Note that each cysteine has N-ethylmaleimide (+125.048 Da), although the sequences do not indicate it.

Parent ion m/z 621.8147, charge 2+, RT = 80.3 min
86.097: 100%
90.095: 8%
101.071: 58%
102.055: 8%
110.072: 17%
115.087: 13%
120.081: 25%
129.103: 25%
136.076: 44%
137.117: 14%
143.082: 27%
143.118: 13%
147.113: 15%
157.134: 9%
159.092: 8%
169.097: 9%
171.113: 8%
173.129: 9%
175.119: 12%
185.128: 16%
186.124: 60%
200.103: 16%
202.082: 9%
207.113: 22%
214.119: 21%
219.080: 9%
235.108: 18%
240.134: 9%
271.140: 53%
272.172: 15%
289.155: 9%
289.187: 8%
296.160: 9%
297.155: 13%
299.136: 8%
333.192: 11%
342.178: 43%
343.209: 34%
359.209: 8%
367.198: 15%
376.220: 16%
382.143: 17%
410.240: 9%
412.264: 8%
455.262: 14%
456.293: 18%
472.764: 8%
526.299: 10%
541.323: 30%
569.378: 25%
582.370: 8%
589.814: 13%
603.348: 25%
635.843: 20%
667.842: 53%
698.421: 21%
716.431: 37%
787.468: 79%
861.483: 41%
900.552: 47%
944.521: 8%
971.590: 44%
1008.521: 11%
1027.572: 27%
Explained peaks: y1 +R 175.119; y2 +P 272.172; y3 +A 343.209; y4 +I 456.293; y5 +L 569.378; y6 +E 698.421; y7 +Y 861.483; y8 +M(+15.99) 1008.521; b2 +YA 235.108; b3 +M(+15.99) 382.143; y8-CH4SO 944.521; a2 207.113; parent-CH4SO++ 589.814; L/I immonium 86.097; E immonium 102.055; Y immonium 136.076
Candidate peptides: {"YAM(+15.99)YELIAPR": 0.99}
Molecular formula: C57H87N13O16S
Precursor mass error: +2.7 ppm
Bonds covered: 8 of 9
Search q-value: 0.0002
Taxon: Drosophila melanogaster
Observed mass: 1241.615 Da
Further peaks fit a co-eluting peptide: AAQALAINISAAK (2+, m/z 621.36): b2 143.082; y1 147.113; b3 271.140; y3 289.187; b4 342.178; y4 376.220; b5 455.262; b6 526.299; y6 603.348; y7 716.431; y8 787.468; y9 900.552; y10 971.590

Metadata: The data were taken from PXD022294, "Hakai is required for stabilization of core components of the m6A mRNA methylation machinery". In terms of species, the sample is from Drosophila melanogaster. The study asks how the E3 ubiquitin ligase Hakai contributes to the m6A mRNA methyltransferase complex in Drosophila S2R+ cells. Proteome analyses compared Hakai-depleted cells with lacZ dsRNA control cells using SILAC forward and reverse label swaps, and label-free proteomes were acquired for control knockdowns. Sample conditions: strain: S2R+; material: cells; silac mix: Hakai knockdown (heavy) vs lacZ control knockdown (light), forward. Digested with trypsin. The measurements used Q Exactive Plus as the mass spectrometer and HCD for fragmentation.